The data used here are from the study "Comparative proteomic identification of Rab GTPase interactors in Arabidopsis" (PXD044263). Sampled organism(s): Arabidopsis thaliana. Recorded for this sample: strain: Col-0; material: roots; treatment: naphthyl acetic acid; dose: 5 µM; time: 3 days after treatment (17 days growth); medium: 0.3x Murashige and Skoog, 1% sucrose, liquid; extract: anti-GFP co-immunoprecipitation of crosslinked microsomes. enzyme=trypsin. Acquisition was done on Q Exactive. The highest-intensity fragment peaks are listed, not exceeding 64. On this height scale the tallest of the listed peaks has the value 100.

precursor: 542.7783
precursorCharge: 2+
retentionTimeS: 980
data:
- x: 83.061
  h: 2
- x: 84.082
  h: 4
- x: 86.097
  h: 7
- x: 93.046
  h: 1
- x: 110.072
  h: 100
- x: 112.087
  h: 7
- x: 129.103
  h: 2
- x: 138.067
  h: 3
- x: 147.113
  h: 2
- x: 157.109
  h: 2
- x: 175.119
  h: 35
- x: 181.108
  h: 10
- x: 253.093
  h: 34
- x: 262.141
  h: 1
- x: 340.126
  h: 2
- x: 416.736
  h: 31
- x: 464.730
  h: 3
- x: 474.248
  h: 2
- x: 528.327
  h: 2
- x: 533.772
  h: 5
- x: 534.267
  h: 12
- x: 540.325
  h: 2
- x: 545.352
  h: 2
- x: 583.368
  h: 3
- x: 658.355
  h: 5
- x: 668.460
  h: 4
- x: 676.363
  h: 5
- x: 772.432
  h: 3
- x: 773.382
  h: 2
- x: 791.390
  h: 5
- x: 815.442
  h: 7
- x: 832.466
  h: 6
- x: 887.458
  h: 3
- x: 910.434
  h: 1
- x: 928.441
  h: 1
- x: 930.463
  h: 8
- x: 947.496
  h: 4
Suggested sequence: HDSAETIRR, 99%
Modified residues: none
Calculated monoisotopic mass: 1083.5421 Da
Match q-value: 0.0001
Fragment matches: imm L/I 86.10, imm H 110.07, imm R-NH3 112.09, y1-H2O 157.11, y1 175.12, b2 253.09, b3 340.13, y7++ 416.74, y8++ 474.25, y4-NH3 528.33, p-H2O++ 533.77, p-NH3++ 534.27, y4 545.35, y7-NH3 815.44, y7 832.47, b8 910.43, y8-NH3 930.46, y8 947.50